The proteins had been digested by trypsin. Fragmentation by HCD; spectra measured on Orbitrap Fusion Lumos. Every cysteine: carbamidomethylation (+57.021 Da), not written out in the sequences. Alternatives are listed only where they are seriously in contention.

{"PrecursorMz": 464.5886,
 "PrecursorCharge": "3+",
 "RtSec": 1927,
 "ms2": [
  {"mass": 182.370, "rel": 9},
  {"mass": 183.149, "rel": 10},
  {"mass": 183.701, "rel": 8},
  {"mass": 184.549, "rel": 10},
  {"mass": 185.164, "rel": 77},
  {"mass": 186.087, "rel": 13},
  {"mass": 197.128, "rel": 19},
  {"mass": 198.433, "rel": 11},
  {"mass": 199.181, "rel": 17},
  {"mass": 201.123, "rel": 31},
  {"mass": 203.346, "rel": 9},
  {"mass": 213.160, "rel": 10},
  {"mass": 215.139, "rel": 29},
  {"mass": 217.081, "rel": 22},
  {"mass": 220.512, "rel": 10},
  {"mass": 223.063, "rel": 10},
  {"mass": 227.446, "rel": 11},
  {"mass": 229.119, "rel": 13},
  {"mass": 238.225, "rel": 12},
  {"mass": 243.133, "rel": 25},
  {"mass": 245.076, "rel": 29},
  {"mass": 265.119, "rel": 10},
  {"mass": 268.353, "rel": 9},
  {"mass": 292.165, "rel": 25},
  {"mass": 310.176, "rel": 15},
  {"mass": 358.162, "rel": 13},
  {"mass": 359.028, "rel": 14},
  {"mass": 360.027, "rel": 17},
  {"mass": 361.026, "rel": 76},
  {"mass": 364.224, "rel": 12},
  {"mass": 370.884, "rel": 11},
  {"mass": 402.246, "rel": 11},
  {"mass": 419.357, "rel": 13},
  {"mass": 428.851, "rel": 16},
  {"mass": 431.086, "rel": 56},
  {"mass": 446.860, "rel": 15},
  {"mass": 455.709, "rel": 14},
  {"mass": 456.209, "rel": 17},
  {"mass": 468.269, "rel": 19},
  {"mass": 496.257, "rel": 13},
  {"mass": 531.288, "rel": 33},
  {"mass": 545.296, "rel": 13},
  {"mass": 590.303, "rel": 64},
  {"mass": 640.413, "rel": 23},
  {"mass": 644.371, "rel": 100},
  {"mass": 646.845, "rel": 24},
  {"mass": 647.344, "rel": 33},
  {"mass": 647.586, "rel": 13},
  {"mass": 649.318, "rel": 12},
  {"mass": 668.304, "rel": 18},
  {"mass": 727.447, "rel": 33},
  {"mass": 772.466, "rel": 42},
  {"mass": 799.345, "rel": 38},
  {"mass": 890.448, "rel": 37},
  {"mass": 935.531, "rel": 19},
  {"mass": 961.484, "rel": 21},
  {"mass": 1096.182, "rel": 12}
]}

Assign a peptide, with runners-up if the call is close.
- VLDEYKLEVQR	99%

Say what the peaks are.
185.164 -> a2+, 213.160 -> b2+, 310.176 -> b3-H2O+, 358.162 -> int. LDE, 402.246 -> y3+, 468.269 -> y7++, 531.288 -> y4+, 545.296 -> b9++, 590.303 -> y9++, 644.371 -> y5+, 646.845 -> y10++, 647.344 -> y10++ isotope, 772.466 -> y6+, 935.531 -> y7+

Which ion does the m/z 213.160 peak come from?
m/z: 213.160 | Ion: b2+ | Description: the first 2 residues (VL), charge 1+